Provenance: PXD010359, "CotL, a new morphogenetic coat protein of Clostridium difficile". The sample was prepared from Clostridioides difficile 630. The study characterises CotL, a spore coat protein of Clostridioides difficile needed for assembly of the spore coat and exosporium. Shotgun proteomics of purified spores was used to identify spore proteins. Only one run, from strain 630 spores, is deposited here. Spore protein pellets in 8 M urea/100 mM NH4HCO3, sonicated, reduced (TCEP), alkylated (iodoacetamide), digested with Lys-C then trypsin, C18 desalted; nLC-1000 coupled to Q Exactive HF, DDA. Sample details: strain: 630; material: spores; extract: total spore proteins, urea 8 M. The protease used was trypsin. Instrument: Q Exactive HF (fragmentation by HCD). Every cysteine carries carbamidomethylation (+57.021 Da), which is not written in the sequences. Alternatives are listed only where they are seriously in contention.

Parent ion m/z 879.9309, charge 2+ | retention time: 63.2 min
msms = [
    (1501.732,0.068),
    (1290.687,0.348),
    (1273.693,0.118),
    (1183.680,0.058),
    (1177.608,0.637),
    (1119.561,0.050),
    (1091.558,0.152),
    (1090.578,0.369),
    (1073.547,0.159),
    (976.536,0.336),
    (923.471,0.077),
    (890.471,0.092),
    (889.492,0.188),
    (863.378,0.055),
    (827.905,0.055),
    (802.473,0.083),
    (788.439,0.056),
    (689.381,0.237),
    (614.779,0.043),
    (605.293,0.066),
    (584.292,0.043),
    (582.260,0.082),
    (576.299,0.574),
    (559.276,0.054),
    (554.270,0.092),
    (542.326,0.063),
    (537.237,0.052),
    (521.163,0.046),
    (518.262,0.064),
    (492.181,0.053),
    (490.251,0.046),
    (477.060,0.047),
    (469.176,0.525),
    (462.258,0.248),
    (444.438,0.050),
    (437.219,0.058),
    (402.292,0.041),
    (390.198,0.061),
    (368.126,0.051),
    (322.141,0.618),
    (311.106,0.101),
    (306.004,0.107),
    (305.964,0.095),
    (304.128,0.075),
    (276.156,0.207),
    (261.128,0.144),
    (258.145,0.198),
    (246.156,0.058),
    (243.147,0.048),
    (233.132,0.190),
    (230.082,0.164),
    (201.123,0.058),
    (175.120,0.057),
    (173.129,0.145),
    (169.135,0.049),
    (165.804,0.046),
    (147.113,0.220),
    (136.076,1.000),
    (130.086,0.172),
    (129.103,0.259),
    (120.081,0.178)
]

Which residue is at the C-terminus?
Lysine, K.

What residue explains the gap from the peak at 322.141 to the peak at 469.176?
Delta = 147.035; match: methionine (M) with oxidation (residue mass 147.035).

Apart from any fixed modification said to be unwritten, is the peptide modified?
Yes, it is modified: oxidation on M4.

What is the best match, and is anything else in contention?
TGYM[+15.9949]LSNSSLINSVEK - firm

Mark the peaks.
129.103,y(1)-H2O+
130.086,y(1)-NH3+
136.076,immonium Y
147.113,y(1)+
173.129,internal-LS-CO
201.123,internal-LS
233.132,internal-M[+15.9949]L-CO
258.145,y(2)-H2O+
261.128,internal-M[+15.9949]L
276.156,y(2)+
304.128,b(3)-H2O+
311.106,internal-YM[+15.9949]
322.141,b(3)+
368.126,internal-GYM[+15.9949]
462.258,y(4)+
469.176,b(4)+
518.262,b(5)-CH4SO+
554.270,a(5)+
559.276,y(5)-NH3+
576.299,y(5)+
582.260,b(5)+
605.293,b(6)-CH4SO+
689.381,y(6)+
802.473,y(7)+
889.492,y(8)+
976.536,y(9)+
1073.547,y(10)-NH3+
1090.578,y(10)+
1177.608,y(11)+
1290.687,y(12)+

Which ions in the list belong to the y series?
y1, y2, y4, y5, y6, y7, y8, y9, y10, y11 and y12.

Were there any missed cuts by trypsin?
No.

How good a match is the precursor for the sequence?
Using the theoretical m/z of 879.9326, one obtains an error of -1.9 ppm.

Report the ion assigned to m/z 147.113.
m/z 147.113: y(1)+, the last residue (K), charge 1+.